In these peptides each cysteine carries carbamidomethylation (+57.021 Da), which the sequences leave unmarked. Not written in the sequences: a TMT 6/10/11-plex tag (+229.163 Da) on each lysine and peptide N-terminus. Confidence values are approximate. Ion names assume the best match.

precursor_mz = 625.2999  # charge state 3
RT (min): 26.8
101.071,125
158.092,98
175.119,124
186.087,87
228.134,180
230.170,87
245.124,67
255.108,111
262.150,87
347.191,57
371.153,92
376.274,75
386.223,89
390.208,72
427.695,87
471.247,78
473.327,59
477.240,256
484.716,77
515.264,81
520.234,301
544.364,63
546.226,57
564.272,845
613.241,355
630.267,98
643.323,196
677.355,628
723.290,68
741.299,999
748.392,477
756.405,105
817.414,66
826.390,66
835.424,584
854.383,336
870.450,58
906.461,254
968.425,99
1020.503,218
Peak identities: y_1 (175.119), y_2 (262.150), y_3 (390.208), y_4 (477.240), y_5 (564.272), y_6 (677.355), y_7 (748.392), y_8 (835.424), y_9 (906.461), y_10 (1020.503), b_3 (613.241), b_4 (741.299), b_5 (854.383), b_6 (968.425), y_1-17 (158.092), y_2-17 (245.124), y_8-18 (817.414), b_2-98 (386.223), b_3-98 (515.264), b_4-98 (643.323), b_4-18 (723.290), b_5-98 (756.405), b_6-98 (870.450), a_5 (826.390), internal NA (186.087), internal LN (228.134), Q immonium (101.071), intact tag (230.170)
Possible identities:
* SS[+79.9663]EQLNASALSSQSR 0.65
* S[+79.9663]SEQLNASALSSQSR 0.30
Source protein: Kinesin-like protein KIF13B isoform X1 (kif13bb, A0A8M3ASA9) | Taxon: Danio rerio

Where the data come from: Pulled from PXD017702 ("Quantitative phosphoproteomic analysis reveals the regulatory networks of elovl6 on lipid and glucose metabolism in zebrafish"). Sample from Danio rerio. Experimental condition: material: liver; extract: IMAC phosphopeptide enrichment; tmt mix: wild type and elovl6 knockout livers. Cleavage enzyme: trypsin. Data were collected with HCD fragmentation on Q Exactive Plus.